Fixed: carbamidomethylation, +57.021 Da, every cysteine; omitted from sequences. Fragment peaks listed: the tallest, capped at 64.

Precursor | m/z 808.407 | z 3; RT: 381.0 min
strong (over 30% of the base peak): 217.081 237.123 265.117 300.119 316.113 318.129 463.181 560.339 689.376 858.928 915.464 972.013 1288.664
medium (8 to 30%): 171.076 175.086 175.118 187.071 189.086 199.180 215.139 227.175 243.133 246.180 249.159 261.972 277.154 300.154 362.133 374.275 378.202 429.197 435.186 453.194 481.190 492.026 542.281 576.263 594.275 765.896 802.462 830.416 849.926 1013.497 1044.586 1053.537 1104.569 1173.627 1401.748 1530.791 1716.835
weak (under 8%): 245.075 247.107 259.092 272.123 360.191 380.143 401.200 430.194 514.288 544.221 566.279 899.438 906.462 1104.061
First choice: TDTYILGEEIDEELLEGEKVK (near certain)
Bond coverage: 16 of 20
Protein match: Lipocalin/cytosolic fatty-acid binding domain-containing protein (TRIADDRAFT_59085, B3S4H3)
Location: 69-89
Measured neutral mass: 2422.199 Da
Stretches of unproven order: T1-D2, E13-L14, G17-E18, V20-K21
Peak identities: 187.071 = GE internal; 189.086 = a2; 199.180 = IL-CO internal; 215.139 = EI-CO internal; 217.081 = b2; 227.175 = IL internal; 237.123 = TY-CO internal; 243.133 = EI internal; 245.075 = DE internal; 246.180 = y2; 247.107 = TY-H2O internal; 249.159 = YI-CO internal; 259.092 = EE internal; 265.117 = TY internal; 277.154 = YI internal; 300.119 = b3-H2O; 300.154 = LGE internal; 316.113 = GEE internal; 318.129 = b3; 360.191 = TYI-H2O internal; 362.133 = DTY-H2O internal; 374.275 = y3; 378.202 = TYI internal; 380.143 = DTY internal; 429.197 = LGEE internal; 453.194 = a4; 463.181 = b4-H2O; 481.190 = b4; 514.288 = y9-NH3++; 560.339 = y5; 566.279 = a5; 576.263 = b5-H2O; 594.275 = b5; 689.376 = y6; 765.896 = y13++; 802.462 = y7; 830.416 = y14++; 849.926 = y15-H2O++; 858.928 = y15++; 906.462 = y16-H2O++; 915.464 = y16++; 972.013 = y17++; 1044.586 = y9; 1053.537 = y18++; 1104.061 = y19++; 1104.569 = y19++ iso1; 1173.627 = y10; 1288.664 = y11; 1401.748 = y12; 1530.791 = y13; 1716.835 = y15

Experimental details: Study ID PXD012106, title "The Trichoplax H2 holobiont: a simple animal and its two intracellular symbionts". The sample material stems from Trichoplax sp. H2. Sample conditions: material: whole animals. The proteins had been digested by trypsin. Run on Q Exactive, fragmented with HCD.